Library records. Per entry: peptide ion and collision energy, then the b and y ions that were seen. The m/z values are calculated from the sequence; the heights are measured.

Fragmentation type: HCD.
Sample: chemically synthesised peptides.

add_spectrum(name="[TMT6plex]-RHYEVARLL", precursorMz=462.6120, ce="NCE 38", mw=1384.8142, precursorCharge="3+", peaks=[
    (132.102,26,"y1"),
    (193.639,25,"b1 2+"),
    (245.186,17,"y2"),
    (262.169,15,"b2 2+"),
    (343.700,10,"b3 2+"),
    (386.271,37,"b1"),
    (401.287,10,"y3"),
    (408.222,100,"b4 2+"),
    (457.756,70,"b5 2+"),
    (472.324,57,"y4"),
    (493.274,64,"b6 2+"),
    (500.782,19,"y8 2+"),
    (523.330,6,"b2"),
    (571.393,96,"y5"),
    (700.435,79,"y6"),
    (815.436,6,"b4"),
    (863.499,45,"y7"),
    (914.505,2,"b5"),
    (985.542,5,"b6"),
    (1000.557,17,"y8")
])

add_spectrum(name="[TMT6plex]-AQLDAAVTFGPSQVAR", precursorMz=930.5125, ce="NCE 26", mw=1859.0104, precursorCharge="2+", peaks=[
    (175.119,18,"y1"),
    (246.156,4,"y2"),
    (301.207,31,"b1"),
    (345.224,3,"y3"),
    (429.266,30,"b2"),
    (473.283,2,"y4"),
    (542.350,23,"b3"),
    (602.328,3,"y12 2+"),
    (657.368,100,"y6"),
    (714.389,22,"y7"),
    (728.414,20,"b5"),
    (799.451,25,"b6"),
    (861.458,14,"y8"),
    (898.520,40,"b7"),
    (962.505,30,"y9"),
    (999.567,15,"b8"),
    (1061.574,14,"y10"),
    (1132.611,13,"y11"),
    (1146.636,9,"b9"),
    (1203.648,56,"y12"),
    (1318.675,17,"y13"),
    (1387.742,1,"b12"),
    (1431.759,11,"y14"),
    (1515.800,1,"b13"),
    (1559.818,9,"y15"),
    (1614.869,1,"b14"),
    (1685.906,4,"b15")
])

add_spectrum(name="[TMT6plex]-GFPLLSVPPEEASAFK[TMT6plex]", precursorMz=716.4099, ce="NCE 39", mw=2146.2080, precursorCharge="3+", peaks=[
    (287.192,5,"b1"),
    (376.276,35,"y1"),
    (434.260,59,"b2"),
    (523.344,40,"y2"),
    (531.313,4,"b3"),
    (554.298,12,"y8 2+"),
    (594.381,19,"y3"),
    (602.824,100,"y9 2+"),
    (644.397,48,"b4"),
    (681.413,31,"y4"),
    (752.450,19,"y5"),
    (757.481,27,"b5"),
    (844.513,55,"b6"),
    (881.493,12,"y6"),
    (943.581,16,"b7"),
    (1010.536,9,"y7"),
    (1107.588,16,"y8"),
    (1204.641,20,"y9")
])